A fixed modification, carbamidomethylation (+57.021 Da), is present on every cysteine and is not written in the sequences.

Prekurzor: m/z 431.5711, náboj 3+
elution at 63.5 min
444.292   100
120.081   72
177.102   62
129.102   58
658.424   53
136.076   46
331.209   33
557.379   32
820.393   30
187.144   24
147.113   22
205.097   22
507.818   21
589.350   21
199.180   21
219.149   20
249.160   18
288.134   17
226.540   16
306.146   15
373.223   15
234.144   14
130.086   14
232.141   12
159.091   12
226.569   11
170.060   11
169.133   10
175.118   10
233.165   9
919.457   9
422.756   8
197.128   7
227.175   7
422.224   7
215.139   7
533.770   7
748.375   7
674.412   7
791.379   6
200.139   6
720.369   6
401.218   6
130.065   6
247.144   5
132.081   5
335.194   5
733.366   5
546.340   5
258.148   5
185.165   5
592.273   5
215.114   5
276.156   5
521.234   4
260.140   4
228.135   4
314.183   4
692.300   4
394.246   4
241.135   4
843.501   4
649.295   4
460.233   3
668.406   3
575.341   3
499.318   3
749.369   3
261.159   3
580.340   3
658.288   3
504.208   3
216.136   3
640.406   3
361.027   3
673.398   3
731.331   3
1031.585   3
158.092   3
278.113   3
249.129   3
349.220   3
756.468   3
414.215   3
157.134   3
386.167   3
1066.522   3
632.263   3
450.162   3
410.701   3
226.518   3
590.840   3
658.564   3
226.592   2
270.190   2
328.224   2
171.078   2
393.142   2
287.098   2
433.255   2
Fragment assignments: 147.11 y1 +K; 276.16 y2 +E; 733.37 y5 +WRD; 820.39 y6 +S; 410.70 y6^2+; 919.46 y7 +V; 460.23 y7^2+; 1066.52 y8 +F; 533.77 y8^2+; 227.18 b2 +LL; 129.10 y1-18; 130.09 y1-17; 258.15 y2-18; 199.18 a2; 120.08 F immonium; 159.09 W immonium
Shortlist: {"LLFVSWRDEK": "99%"}
Modified residues: none; Calculated mass: 1291.6925 Da; Explained intensity: 25%; Species: Fervidobacterium pennivorans; Observed mass: 1291.691 Da

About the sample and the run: Sample source (organism): Fervidobacterium pennivorans DSM 9078. Experimental condition: strain: DSM 9078; genome: CP003260. The digesting enzyme was trypsin. Instrument | Orbitrap Exploris 480.